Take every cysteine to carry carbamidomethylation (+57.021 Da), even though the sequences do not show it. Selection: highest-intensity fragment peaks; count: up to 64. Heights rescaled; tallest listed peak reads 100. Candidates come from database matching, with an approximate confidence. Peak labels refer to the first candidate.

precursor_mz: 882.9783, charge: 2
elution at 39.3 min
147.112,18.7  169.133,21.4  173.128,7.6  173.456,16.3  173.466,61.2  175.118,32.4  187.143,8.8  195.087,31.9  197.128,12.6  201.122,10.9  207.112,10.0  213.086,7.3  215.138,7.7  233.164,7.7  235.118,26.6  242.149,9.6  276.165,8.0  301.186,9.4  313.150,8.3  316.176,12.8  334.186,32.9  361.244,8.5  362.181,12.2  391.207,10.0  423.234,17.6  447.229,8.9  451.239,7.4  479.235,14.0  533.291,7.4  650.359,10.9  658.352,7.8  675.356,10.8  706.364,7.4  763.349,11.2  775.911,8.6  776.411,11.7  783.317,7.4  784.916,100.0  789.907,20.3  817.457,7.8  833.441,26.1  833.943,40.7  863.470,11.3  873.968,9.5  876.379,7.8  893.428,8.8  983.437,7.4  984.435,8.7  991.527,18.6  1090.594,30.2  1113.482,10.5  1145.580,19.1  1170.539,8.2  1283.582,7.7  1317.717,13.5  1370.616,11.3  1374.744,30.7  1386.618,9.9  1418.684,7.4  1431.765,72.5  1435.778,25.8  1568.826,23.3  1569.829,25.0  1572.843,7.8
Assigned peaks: a2 169.13, y1 175.12, internal HG 195.09, b2 197.13, internal PH 235.12, y2 276.17, b3-H2O 316.18, b3 334.19, b4 391.21, y3 423.23, y5 650.36, b8 675.36, y15-H2O^2+ 775.91, y15-H2O^2+ isotope 776.41, y15^2+ 784.92, y16^2+ 833.44, y16^2+ isotope 833.94, y7 863.47, parent-H2O^2+ 873.97, y8 991.53, y9 1090.59, y12 1317.72, y13 1374.74, y14 1431.77, y15 1568.83, y15 isotope 1569.83
Potential peptides:
1. VPHGGGGIVQNVQVFTR (99%)
Modified residues: none
Formula: C78H125N25O22
Calculated monoisotopic mass: 1763.9431 Da
Mass error: -0.6 ppm
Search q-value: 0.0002
Measured neutral mass: 1763.942 Da

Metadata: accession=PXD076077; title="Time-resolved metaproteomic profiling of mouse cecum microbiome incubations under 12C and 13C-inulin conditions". Protease: trypsin. Fragmentation was carried out by HCD, with Orbitrap Fusion as the instrument.